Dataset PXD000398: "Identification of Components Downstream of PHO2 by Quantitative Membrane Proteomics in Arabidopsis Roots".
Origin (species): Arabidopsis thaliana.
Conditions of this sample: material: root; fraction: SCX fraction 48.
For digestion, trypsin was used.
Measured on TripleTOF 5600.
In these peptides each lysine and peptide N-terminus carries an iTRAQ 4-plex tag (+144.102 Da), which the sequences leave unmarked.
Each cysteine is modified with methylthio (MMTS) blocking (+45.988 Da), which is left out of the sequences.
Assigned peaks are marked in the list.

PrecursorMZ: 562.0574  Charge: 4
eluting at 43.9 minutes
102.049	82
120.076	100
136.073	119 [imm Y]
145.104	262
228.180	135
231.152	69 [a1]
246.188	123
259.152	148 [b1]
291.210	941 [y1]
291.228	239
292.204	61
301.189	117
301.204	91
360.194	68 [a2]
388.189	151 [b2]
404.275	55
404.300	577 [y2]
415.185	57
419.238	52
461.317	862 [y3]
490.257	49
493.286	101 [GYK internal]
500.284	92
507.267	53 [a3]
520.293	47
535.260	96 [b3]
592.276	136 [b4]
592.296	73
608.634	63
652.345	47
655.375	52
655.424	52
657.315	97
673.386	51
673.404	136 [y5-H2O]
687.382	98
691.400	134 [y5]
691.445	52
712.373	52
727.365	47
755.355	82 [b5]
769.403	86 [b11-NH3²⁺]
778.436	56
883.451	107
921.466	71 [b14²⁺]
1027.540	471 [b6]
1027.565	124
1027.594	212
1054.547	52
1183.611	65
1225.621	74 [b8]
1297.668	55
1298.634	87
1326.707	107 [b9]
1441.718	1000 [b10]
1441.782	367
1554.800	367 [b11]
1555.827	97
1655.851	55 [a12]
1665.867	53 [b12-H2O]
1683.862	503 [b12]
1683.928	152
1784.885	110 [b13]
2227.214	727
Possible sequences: {"NEFGYKPTTDLETGLK": 0.99}
PTMs: only the fixed ones | Chemical formula: C93[13C]9H161N22[15N]3O31 | Calculated mass: 2244.2003 Da | Intensity explained: 60% | Backbone bonds with an ion: 14 of 15 | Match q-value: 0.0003 | Neutral mass: 2244.200 Da | Stretches of unproven order: P7-T8